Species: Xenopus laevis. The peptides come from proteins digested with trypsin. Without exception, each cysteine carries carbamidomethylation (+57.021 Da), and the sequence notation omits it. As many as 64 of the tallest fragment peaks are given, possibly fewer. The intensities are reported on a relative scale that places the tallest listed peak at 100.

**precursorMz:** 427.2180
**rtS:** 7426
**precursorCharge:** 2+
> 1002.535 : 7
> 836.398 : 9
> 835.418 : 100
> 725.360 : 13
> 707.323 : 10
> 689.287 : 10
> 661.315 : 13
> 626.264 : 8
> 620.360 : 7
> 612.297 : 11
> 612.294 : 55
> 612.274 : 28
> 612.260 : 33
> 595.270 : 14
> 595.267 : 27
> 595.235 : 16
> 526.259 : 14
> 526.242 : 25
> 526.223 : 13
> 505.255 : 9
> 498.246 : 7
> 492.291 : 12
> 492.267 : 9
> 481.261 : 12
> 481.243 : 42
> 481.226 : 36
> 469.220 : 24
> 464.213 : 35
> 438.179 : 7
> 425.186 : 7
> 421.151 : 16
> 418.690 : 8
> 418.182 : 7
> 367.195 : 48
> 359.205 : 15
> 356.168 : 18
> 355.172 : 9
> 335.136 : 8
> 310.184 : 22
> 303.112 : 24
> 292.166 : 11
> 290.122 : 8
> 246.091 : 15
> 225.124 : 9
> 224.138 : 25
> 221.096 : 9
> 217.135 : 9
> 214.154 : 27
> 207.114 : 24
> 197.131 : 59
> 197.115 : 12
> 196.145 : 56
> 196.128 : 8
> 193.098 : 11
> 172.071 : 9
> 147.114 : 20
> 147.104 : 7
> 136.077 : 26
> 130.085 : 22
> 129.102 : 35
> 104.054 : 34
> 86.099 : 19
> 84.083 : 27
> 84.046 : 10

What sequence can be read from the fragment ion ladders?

The neutral mass is 852.421 Da for the 2+ precursor at m/z 427.2180.

y ladder, starting at 19.018 for water plus a proton, read from the C-terminus:
y1 147.114: +128.096 = K
y2 310.184: +163.070 = Y
y3 367.195: +57.011 = G
y4 481.243: +114.048 = N
y5 612.274: +131.031 = M
y6 725.360: +113.086 = L/I
Delta (MH+ - last y): 128.07 = Q

Peptide match QLMNGYK; calc. mass 852.416 Da. Caveat: nothing in these steps tells L from I.

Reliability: near certain, 99%
Labelled peaks:
y3	367.195
y4	481.243
y1-18	129.102
y4-17	464.213
immonium M	104.054
y5	612.274
a2	214.154
immonium K-17	84.083
y5-17	595.267
immonium Y	136.077
b5-18	526.242
b2-18	224.138
int MNG	303.112
b4-18	469.220
y2	310.184
y1-17	130.085
y1	147.114
immonium L/I	86.099
b3-17	356.168
y6	725.360
y2-18	292.166
immonium Q-17	84.046
b6-18	689.287
b6	707.323
b2-17	225.124
b3-18	355.172
precursor-17^2	418.690
int NGY	335.136